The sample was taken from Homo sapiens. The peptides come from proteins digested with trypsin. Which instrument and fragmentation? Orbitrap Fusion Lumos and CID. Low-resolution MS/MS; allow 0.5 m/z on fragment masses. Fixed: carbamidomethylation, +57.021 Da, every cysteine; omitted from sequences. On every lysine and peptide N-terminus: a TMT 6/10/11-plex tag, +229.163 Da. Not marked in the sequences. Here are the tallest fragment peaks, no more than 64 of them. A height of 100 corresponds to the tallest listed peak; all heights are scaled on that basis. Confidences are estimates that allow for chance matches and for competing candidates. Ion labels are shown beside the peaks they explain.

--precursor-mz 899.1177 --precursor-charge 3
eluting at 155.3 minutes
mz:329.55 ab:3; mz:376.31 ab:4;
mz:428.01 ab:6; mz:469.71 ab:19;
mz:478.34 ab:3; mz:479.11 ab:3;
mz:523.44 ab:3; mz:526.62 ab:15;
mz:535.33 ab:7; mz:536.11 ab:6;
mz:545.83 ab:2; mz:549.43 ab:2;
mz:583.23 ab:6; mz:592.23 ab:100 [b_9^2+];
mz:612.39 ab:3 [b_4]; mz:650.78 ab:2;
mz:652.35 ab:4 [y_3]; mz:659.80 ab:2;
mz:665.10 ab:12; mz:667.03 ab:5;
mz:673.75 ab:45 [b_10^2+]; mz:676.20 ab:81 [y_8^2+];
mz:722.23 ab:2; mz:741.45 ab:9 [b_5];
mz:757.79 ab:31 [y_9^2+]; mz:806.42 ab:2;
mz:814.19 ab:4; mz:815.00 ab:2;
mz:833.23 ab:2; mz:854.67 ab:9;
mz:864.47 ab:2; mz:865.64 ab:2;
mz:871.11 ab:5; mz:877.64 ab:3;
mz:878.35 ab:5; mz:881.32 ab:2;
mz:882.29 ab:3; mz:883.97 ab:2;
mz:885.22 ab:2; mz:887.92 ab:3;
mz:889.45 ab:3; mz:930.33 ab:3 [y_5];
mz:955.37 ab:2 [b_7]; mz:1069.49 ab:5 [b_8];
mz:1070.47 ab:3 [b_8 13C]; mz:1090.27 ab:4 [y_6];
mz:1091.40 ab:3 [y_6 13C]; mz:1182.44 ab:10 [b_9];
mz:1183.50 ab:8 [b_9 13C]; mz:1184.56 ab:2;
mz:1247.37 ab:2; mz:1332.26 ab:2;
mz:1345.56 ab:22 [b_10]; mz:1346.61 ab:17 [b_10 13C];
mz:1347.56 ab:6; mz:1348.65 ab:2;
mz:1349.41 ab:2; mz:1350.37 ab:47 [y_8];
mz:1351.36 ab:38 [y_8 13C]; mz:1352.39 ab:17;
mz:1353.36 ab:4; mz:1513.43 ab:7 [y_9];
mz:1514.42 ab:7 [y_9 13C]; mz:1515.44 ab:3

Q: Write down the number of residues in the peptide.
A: Number of residues: 18.

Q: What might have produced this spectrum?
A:
- VPSVELTNLYPYCDYEM(ox)K (confidence 99%)

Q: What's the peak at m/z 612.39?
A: The peak at m/z 612.39 is the ion b_4, which here means the first 4 residues (VPSV), charge 1+.

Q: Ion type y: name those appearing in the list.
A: y3, y5, y6, y8 and y9.

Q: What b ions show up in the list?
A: b4, b5, b7, b8, b9 and b10.